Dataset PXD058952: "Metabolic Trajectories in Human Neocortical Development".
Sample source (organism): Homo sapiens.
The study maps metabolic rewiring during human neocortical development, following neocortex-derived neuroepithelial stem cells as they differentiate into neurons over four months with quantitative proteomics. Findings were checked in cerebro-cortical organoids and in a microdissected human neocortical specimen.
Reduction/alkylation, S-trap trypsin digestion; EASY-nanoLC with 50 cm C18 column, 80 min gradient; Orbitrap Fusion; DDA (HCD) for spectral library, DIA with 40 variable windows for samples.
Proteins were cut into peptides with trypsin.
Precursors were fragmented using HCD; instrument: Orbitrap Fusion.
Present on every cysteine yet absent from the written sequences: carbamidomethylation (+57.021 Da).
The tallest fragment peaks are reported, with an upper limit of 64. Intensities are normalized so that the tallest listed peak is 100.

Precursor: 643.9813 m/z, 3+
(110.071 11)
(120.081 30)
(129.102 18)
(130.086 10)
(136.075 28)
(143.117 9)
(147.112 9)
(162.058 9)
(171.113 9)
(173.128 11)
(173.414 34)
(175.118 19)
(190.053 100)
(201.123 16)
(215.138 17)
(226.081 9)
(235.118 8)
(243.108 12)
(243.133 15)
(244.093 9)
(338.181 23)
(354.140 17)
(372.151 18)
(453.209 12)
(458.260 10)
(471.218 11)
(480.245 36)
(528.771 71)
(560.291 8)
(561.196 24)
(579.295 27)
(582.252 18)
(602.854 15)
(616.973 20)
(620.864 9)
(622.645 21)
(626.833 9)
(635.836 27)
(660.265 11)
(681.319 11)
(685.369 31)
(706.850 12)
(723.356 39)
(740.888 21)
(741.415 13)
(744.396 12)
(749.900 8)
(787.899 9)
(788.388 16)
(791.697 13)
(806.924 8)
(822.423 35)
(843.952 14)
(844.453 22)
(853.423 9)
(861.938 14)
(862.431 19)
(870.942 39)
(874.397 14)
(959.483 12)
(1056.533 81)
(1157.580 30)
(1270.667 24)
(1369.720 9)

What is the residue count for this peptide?
15 residues long.

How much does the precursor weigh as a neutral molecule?
That works out to 1928.922 Da: (m/z − 1.00728) × 3.

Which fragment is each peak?
y1 +R at 175.118; y4 +WAQ at 560.291; y5 +Y at 723.356; y6 +V at 822.423; y7 +H at 959.483; y7++ at 480.245; y8 +P at 1056.533; y8++ at 528.771; y9 +T at 1157.580; y9++ at 579.295; y10 +L at 1270.667; y10++ at 635.836; y11++ +V at 685.369; y14++ +ENQ at 870.942; b1 +(+42.01)-M(+15.99) at 190.053; b4 +ENQ at 561.196; b5 +V at 660.265; b7 +LT at 874.397; y10-H2O++ at 626.833; y12-NH3++ at 740.888; y14-H2O++ at 861.938; y14-NH3++ at 862.431; a1 at 162.058; precursor-CH4SO+++ at 622.645; internal LT at 215.138; internal EN-H2O at 226.081; internal PH at 235.118; internal NQ at 243.108; internal EN at 244.093; internal ENQ-H2O at 354.140; internal ENQ at 372.151; internal ENQV at 471.218; imm. H at 110.071; imm. Y at 136.075

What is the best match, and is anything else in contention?
(+42.01)-M(+15.99)ENQVLTPHVYWAQR
Confidence in the match: almost certain, 99%

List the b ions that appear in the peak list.
b1, b4, b5 and b7.